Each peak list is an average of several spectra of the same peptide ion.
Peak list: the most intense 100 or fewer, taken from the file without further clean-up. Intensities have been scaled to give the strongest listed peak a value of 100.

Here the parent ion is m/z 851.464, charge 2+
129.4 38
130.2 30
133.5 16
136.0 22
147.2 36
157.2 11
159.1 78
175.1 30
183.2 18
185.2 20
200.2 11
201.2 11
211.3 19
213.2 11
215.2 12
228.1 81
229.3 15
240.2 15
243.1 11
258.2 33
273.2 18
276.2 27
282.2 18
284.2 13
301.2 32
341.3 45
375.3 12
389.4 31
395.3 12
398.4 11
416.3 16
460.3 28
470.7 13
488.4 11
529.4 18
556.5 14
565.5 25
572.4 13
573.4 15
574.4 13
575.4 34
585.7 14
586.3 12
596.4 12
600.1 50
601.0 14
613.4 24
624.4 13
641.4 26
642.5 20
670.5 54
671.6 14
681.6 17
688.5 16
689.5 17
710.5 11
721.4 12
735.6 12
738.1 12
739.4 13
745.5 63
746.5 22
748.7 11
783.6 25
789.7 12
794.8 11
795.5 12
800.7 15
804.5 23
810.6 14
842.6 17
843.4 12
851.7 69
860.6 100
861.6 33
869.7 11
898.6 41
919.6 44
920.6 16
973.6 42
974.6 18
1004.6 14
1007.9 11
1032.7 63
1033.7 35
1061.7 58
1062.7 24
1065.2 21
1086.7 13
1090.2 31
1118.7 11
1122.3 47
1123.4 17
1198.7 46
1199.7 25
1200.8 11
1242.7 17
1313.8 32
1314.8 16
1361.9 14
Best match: INLYHYDLPLALEK
Confidence: 99%
Next best: n/a
Mods: none | Elemental formula: C81H124N18O22 | Theoretical neutral mass: 1700.9138 Da | Matched intensity: 42% | Bonds covered: 12 of 13
Explained peaks: 147.2 (y1) | 276.2 (y2) | 389.4 (y3) | 460.3 (y4) | 573.4 (y5) | 670.5 (y6) | 783.6 (y7) | 898.6 (y8) | 1061.7 (y9) | 1198.7 (y10) | 600.1 (y10 2+) | 1361.9 (y11) | 681.6 (y11 2+) | 738.1 (y12 2+) | 228.1 (b2) | 341.3 (b3) | 641.4 (b5) | 804.5 (b6) | 919.6 (b7) | 1032.7 (b8) | 1242.7 (b10) | 1313.8 (b11) | 211.3 (b2-NH3) | 624.4 (b5-NH3) | 200.2 (a2) | 613.4 (a5) | 1004.6 (a8) | 842.6 (precursor-H2O 2+) | 671.6 (y6 13C) | 920.6 (b7 13C) | 1033.7 (b8 13C) | 1062.7 (y9 13C) | 1199.7 (y10 13C) | 1314.8 (b11 13C)

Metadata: organism=Zea mays. Fragmentation mode: HCD. Low-resolution MS/MS; allow 0.5 m/z on fragment masses.